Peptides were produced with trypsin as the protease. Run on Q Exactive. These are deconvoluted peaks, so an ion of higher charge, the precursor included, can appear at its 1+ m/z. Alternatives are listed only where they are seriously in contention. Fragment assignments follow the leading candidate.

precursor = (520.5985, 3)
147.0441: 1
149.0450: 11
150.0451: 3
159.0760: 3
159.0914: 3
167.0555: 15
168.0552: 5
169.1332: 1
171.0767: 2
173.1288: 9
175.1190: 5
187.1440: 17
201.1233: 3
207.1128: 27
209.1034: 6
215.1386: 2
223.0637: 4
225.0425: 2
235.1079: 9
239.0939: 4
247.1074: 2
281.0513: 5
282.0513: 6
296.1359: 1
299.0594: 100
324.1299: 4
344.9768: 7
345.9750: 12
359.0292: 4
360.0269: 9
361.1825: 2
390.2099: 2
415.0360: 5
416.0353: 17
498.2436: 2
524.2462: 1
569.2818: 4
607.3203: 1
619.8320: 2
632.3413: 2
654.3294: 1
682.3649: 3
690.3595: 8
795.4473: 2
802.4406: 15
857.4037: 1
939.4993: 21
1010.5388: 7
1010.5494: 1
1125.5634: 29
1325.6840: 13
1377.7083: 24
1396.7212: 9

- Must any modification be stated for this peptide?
  Yes - deamidation on N5.

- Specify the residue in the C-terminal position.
  The residue is arginine (R).

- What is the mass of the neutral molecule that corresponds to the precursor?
  (m/z − 1.00728) × 3 = 1558.774 Da.

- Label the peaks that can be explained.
  175.1190 = y1 +R, 390.2099 = y3 +QS, 632.3413 = y5 +IE, 802.4406 = y7 +LG, 939.4993 = y8 +H, 1010.5388 = y9 +A, 1125.5634 = y10 +N(deam), 619.8320 = y11^2 +I, 1325.6840 = y12 +S, 1396.7212 = y13 +A, 235.1079 = b2 +YA, 207.1128 = a2, 324.1299 = internal N(deam)AH

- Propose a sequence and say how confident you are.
  YASIN(deam)AHLGIEQSR, 0.99

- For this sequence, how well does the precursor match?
  Referenced to the computed m/z of 520.5986, the error is -0.2 ppm.

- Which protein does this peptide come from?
  Casein kinase I isoform alpha (kin-19, P42168), residues 186 to 199.

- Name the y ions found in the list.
  y1, y3, y5, y7, y8, y9, y10, y11, y12 and y13.

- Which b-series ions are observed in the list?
  b2.